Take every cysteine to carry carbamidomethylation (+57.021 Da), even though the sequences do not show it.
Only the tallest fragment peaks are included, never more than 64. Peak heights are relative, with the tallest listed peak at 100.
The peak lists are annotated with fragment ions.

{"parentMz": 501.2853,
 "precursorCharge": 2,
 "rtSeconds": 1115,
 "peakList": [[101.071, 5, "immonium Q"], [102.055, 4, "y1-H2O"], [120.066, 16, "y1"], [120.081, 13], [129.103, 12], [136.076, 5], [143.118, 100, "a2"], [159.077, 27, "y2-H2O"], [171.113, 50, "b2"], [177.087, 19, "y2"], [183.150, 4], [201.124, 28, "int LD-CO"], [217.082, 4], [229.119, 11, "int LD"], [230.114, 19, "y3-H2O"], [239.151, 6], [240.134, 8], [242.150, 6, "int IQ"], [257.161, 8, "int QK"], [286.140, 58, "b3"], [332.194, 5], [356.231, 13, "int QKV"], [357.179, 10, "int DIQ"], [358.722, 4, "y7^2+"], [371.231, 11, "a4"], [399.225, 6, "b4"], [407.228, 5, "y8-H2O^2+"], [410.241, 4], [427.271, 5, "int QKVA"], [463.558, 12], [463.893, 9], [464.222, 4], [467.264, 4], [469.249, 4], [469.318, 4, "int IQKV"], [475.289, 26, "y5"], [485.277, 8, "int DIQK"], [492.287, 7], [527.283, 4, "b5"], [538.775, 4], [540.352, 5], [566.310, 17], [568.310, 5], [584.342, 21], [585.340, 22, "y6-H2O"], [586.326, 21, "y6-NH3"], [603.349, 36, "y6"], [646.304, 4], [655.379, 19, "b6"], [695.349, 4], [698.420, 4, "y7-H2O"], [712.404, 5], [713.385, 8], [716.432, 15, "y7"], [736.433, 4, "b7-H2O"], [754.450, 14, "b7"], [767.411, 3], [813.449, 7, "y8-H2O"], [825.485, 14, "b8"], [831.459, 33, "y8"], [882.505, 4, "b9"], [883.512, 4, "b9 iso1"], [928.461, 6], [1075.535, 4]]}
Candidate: GLDIQKVAGT
Posterior probability: 0.99
Could also be: none close
PTMs: none; Theoretical neutral mass: 1000.5553 Da; Precursor mass error: +0.7 ppm; Matched intensity: 78%; Cleavages seen: 8 of 9; Observed mass: 1000.556 Da; Specificity: one end was not made by the enzyme; Stretches of unproven order: G1-L2

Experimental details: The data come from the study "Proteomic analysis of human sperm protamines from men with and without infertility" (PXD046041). Source species: Homo sapiens. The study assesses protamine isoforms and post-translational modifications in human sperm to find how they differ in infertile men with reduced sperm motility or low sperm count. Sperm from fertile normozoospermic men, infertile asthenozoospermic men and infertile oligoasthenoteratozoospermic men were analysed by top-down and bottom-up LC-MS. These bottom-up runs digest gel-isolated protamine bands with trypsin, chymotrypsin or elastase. The enzyme used for digestion was trypsin. Source instrument: Orbitrap Fusion Lumos.